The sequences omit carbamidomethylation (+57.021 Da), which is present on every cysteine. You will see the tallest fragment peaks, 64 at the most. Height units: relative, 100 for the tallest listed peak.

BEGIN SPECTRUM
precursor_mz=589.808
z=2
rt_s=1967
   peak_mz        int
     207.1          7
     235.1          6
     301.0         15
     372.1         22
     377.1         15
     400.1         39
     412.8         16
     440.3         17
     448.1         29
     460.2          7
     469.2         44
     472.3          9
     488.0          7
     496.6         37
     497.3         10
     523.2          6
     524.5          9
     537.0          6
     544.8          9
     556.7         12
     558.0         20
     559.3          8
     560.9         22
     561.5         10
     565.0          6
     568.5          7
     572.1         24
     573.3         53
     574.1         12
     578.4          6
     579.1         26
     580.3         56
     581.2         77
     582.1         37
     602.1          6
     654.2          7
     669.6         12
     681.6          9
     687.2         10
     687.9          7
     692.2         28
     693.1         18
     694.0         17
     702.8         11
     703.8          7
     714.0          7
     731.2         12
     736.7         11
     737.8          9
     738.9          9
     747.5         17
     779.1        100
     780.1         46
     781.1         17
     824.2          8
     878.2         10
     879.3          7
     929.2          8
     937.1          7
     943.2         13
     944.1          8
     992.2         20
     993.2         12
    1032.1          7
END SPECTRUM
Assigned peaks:
y3 +TEK	377.1
y4 +A	448.1
y5 +M	579.1
y6 +L	692.2
y7 +S	779.1
y8 +V	878.2
y9(2+) +N	496.6
b3 +VSN	301.0
b4 +V	400.1
b7 +SLM	731.2
b5-18	469.2
a4	372.1
precursor-18(2+)	580.3
y7 isotope	780.1
Likeliest peptide: VSNVSLMATEK (confidence 0.99)
Monoisotopic mass: 1177.6013 Da
Bond coverage: 7 of 10
Order not shown by the fragments: V1-S2, T9-K11

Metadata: The proteins had been digested by trypsin. The fragmentation method was CID. The fragment scans are low resolution (about ±0.5 m/z).